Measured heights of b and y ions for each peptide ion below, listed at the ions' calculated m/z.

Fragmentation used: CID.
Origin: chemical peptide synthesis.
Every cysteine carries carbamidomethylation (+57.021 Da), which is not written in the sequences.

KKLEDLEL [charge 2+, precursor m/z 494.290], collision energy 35
(428.742, 100%) [b7++]
(856.477, 57%) [b7]
(727.435, 49%) [b6]
(614.351, 29%) [b5]
(499.324, 15%) [b4]
(859.477, 11%) [y7]
(370.281, 7%) [b3]
(261.145, 6%) [y2]
(374.229, 6%) [y3]
(364.221, 4%) [b6++]
(731.382, 4%) [y6]
(257.197, 3%) [b2]
(618.298, 3%) [y5]

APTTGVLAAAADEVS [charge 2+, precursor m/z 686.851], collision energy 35
(1168.584, 100%) [b13]
(782.441, 88%) [b9]
(591.262, 65%) [y6]
(853.478, 53%) [b10]
(527.282, 41%) [b6]
(711.404, 35%) [b8]
(846.420, 35%) [y9]
(924.515, 35%) [b11]
(520.225, 29%) [y5]
(640.366, 29%) [b7]
(662.299, 29%) [y7]
(733.336, 24%) [y8]
(449.188, 12%) [y4]
(1039.542, 12%) [b12]

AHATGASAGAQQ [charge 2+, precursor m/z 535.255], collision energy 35
(923.433, 100%) [b11]
(795.374, 43%) [b10]
(667.316, 33%) [b8]
(403.194, 25%) [y4]
(509.247, 25%) [b6]
(275.135, 23%) [y2]
(398.191, 23%) [b10++]
(561.263, 16%) [y6]
(596.279, 16%) [b7]
(474.231, 14%) [y5]
(462.220, 13%) [b11++]
(499.736, 12%) [y11++]
(724.337, 12%) [b9]
(689.321, 6%) [y8]
(346.172, 5%) [y3]
(381.188, 5%) [b4]
(438.210, 5%) [b5]
(209.103, 3%) [b2]
(632.300, 3%) [y7]
(362.672, 2%) [b9++]
(861.406, 2%) [y10]

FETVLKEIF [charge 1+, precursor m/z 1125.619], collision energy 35
(960.540, 100%) [b8]
(847.456, 46%) [b7]
(536.308, 7%) [y4]
(590.318, 7%) [b5]
(718.413, 6%) [b6]
(649.392, 5%) [y5]
(849.508, 4%) [y7]
(477.234, 2%) [b4]
(748.460, 2%) [y6]
(378.166, 1%) [b3]
(978.551, 1%) [y8]

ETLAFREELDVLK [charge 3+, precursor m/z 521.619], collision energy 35
(574.819, 100%) [y9++]
(501.285, 88%) [y8++]
(610.338, 23%) [y10++]
(666.880, 10%) [y11++]
(587.376, 5%) [y5]
(545.282, 4%) [b9++]
(415.219, 3%) [b4]
(474.292, 3%) [y4]
(716.419, 2%) [y6]
(845.461, 2%) [y7]

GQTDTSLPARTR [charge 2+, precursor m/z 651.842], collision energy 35
(451.264, 100%) [y8++]
(600.358, 16%) [y5]
(559.302, 6%) [y10++]
(508.778, 4%) [y9++]
(1128.564, 4%) [b11]
(357.224, 3%) [y6++]
(400.741, 3%) [y7++]
(1027.517, 3%) [b10]
(276.167, 2%) [y2]
(503.210, 2%) [b5]
(623.331, 2%) [y11++]
(713.442, 2%) [y6]
(800.474, 2%) [y7]
(287.135, 1%) [b3]
(432.268, 1%) [y3]
(590.242, 1%) [b6]
(703.326, 1%) [b7]
(901.521, 1%) [y8]

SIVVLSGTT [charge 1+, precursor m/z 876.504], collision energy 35
(757.445, 100%) [b8]
(512.344, 27%) [b5]
(599.376, 23%) [b6]
(656.398, 20%) [b7]
(478.251, 14%) [y5]
(577.319, 13%) [y6]
(399.260, 11%) [b4]
(676.388, 6%) [y7]
(300.192, 5%) [b3]

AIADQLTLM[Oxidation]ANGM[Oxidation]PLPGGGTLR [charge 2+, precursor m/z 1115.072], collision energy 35
(657.368, 100%) [y7]
(867.505, 75%) [y9]
(1572.776, 46%) [b15]
(1362.639, 29%) [b13]
(1403.677, 22%) [y14]
(1256.642, 19%) [y13]
(1071.562, 18%) [y11]
(1185.604, 18%) [y12]
(1617.809, 13%) [y16]
(1516.761, 10%) [y15]
(1044.539, 9%) [b10]
(1014.540, 7%) [y10]
(1158.582, 7%) [b11]
(973.502, 6%) [b9]
(713.383, 5%) [b7]
(826.467, 5%) [b8]
(929.979, 4%) [y18++]
(1215.604, 4%) [b12]
(503.294, 3%) [y5]
(612.335, 3%) [b6]
(987.493, 3%) [y19++]
(1730.893, 3%) [y17]
(446.272, 2%) [y4]
(770.452, 2%) [y8]
(809.408, 2%) [y16++]
(1023.011, 2%) [y20++]
(499.251, 1%) [b5]
(560.315, 1%) [y6]
(865.950, 1%) [y17++]
(1669.829, 1%) [b16]
(1726.850, 1%) [b17]
(1783.872, 1%) [b18]

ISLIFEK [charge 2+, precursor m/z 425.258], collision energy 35
(649.392, 100%) [y5]
(736.424, 54%) [y6]
(201.123, 29%) [b2]
(536.308, 27%) [y4]
(314.207, 6%) [b3]
(147.113, 4%) [y1]
(325.200, 4%) [y5++]
(276.155, 2%) [y2]
(703.403, 2%) [b6]